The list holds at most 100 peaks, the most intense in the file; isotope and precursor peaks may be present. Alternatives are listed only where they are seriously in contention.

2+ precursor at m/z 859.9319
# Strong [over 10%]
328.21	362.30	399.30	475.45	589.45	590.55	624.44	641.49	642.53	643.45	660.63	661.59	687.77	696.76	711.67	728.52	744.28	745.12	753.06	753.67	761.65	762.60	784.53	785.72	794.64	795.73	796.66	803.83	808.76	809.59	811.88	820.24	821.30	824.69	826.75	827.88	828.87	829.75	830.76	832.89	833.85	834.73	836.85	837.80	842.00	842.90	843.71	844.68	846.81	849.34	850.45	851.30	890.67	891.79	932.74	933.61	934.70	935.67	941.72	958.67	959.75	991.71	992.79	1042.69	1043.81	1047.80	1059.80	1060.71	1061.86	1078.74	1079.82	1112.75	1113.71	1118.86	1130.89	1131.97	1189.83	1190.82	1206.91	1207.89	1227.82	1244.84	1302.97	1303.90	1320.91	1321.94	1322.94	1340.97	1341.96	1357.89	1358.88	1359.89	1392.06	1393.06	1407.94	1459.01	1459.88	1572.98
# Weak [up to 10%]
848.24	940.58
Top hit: DVLANQSTETANLTNK
P(correct): 99%
PTMs: none; Formula: C70H119N21O29; Calculated mass: 1717.8483 Da; Backbone bonds with an ion: 14 of 15; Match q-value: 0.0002; Source protein: DUF1640 domain-containing protein (SELMODRAFT_68264, D8QYT9); Position in protein: 126-141; Organism: Selaginella moellendorffii; Neutral mass: 1717.849 Da; Stretches of unproven order: D1-V2
Fragment matches:
m/z 328.21: b3
m/z 362.30: y3
m/z 399.30: b4
m/z 475.45: y4
m/z 589.45: y5
m/z 590.55: y5 M+1
m/z 624.44: b6-NH3
m/z 641.49: b6
m/z 642.53: b6 M+1
m/z 643.45: y6-NH3
m/z 660.63: y6
m/z 661.59: y6 M+1
m/z 696.76: y13++
m/z 728.52: b7
m/z 753.06: y14++
m/z 761.65: y7
m/z 762.60: y7 M+1
m/z 851.30: prec-H2O++
m/z 890.67: y8
m/z 940.58: b9-H2O
m/z 958.67: b9
m/z 991.71: y9
m/z 992.79: y9 M+1
m/z 1042.69: b10-NH3
m/z 1059.80: b10
m/z 1078.74: y10
m/z 1079.82: y10 M+1
m/z 1112.75: b11-H2O
m/z 1130.89: b11
m/z 1131.97: b11 M+1
m/z 1206.91: y11
m/z 1227.82: b12-NH3
m/z 1244.84: b12
m/z 1320.91: y12
m/z 1321.94: y12 M+1
m/z 1357.89: b13
m/z 1392.06: y13
m/z 1459.01: b14
m/z 1459.88: b14 M+1
m/z 1572.98: b15

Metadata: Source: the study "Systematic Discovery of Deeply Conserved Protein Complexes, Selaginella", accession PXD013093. Biological source: Selaginella moellendorffii. The sample: run type: fraction series; material: green tissue; extract: native protein extract, size exclusion chromatography; fraction: SEC fraction 04. Digestion: trypsin. The spectra were recorded on Orbitrap Fusion Lumos. The fragment scans are low resolution (about ±0.5 m/z).